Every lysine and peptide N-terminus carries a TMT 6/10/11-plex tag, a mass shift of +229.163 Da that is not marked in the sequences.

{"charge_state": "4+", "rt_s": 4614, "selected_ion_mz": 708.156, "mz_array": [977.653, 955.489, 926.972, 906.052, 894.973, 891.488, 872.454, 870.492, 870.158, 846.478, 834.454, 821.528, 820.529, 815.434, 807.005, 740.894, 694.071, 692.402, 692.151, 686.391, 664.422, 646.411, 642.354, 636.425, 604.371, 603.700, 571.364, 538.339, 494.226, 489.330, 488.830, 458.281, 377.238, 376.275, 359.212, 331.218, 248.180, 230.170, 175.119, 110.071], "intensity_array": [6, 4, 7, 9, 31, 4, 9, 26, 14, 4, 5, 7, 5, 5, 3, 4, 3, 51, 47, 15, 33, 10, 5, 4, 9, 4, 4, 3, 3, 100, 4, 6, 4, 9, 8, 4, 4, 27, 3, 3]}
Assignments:
- 230.170: intact tag
- 331.218: a1
- 359.212: b1
- 376.275: y1
- 458.281: b2
- 489.330: y4(2+)
- 538.339: y7(3+)
- 571.364: b3
- 604.371: y9(3+)
- 686.391: b4
- 692.151: p-64(4+)
- 692.402: p-64(4+)+i
- 807.005: y7(2+)
- 815.434: b5
- 834.454: int(PTYKD)
- 872.454: b6
- 906.052: y9(2+)
- 926.972: b12(2+)
- 955.489: b7-64
- 977.653: y4
Match: EVLDEGM(+15.99)PTYKDPFKK (0.99)
Modified residues: oxidation on M7
Chemical formula: C118[13C]16H213N23[15N]4O36S
Calculated mass: 2828.5805 Da
Explained intensity: 65%
Bonds covered: 10 of 15
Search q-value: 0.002
Observed mass: 2828.595 Da
Order not fixed by the main ion series: P8-T9, Y10-D12, P13-K15

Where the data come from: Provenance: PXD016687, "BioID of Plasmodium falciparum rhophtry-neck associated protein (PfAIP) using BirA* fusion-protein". The sample was sourced from Plasmodium falciparum. The sample: material: schizont-infected erythrocytes; genotype: PfAIP-2xFKBP-GFP with mCherry-FRB-BirA* ligase; extract: streptavidin enrichment of biotinylated proteins; method: TMT labelling, nanoLC-MS/MS Q Exactive Plus, positive DDA; mixed samples: rapalog-treated and untreated. The digesting enzyme was trypsin.